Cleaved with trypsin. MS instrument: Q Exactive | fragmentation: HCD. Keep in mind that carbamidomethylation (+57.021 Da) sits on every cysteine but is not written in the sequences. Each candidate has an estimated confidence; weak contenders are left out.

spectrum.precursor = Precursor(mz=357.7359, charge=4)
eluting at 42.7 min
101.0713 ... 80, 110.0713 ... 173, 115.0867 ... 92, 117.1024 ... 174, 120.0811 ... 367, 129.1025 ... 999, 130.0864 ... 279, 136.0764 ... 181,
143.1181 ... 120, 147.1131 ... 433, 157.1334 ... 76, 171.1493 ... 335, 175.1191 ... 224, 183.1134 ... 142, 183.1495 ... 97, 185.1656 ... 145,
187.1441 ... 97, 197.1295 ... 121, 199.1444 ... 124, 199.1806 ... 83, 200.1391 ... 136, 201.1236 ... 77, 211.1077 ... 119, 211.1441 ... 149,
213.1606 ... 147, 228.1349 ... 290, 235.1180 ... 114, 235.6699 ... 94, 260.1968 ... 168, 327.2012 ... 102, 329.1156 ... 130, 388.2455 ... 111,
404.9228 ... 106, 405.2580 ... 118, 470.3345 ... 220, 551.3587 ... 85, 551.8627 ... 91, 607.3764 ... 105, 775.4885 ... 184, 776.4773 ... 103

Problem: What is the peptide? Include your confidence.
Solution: VVQVVKPHAPLIK (confidence 99%)

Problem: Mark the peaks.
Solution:
y1	147.11
y2	260.20
y3++	187.14
y4	470.33
y4++	235.67
y7	775.49
y7++	388.25
y10++	551.36
b2	199.14
b3	327.20
y1-H2O	129.10
y1-NH3	130.09
a2	171.15
imm(Q)	101.07
imm(H)	110.07
y10++ iso1	551.86